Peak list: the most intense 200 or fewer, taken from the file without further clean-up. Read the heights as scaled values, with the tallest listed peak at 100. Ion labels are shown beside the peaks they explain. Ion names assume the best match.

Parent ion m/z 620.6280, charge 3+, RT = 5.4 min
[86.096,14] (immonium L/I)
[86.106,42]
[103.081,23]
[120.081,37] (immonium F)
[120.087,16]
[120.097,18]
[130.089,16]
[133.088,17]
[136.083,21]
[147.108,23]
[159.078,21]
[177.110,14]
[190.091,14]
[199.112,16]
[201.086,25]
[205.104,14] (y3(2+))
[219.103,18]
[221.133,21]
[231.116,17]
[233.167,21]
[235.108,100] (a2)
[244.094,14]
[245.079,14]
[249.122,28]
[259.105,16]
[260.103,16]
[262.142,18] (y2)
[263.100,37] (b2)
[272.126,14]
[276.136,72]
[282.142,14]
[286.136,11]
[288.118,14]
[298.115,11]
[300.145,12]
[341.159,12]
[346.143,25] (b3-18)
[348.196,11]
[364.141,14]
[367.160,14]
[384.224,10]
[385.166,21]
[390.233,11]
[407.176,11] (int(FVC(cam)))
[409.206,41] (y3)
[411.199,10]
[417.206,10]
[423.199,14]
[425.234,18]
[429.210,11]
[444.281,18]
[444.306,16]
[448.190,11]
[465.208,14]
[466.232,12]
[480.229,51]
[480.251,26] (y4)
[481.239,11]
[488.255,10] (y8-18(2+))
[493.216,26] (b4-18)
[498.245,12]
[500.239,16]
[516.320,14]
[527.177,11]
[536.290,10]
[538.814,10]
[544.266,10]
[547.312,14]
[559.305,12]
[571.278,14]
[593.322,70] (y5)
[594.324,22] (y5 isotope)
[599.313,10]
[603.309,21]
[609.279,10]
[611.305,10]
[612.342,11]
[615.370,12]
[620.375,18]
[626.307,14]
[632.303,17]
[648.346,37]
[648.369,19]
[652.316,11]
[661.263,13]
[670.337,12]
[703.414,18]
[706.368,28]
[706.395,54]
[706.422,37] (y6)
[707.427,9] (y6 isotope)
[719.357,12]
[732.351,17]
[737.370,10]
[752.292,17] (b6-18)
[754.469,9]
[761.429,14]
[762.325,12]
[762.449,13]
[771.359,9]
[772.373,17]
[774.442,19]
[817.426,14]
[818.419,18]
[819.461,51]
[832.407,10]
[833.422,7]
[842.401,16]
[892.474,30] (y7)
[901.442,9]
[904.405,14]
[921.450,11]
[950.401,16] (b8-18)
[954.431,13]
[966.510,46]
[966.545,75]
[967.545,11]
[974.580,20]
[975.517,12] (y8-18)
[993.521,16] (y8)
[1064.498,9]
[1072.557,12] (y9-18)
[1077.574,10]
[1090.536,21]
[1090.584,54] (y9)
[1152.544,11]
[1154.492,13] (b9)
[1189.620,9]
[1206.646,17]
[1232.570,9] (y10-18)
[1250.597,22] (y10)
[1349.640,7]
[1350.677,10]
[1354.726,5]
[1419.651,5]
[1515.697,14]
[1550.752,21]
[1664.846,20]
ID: DFTFVC(cam)PTE(cam)IIAFDK
Estimated confidence: 0.90
Formula: C86H126N18O26S; Theoretical neutral mass: 1858.8811 Da; Precursor error: -10.2 ppm; Matched intensity: 27%; Cleavages seen: 10 of 14; Taxon: Helicobacter pylori; Residues whose order the peaks leave open: D1-F2, T3-V5, D14-K15

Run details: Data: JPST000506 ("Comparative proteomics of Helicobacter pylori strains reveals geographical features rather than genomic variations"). The sample: organism: Helicobacter pylori. Enzyme: trypsin.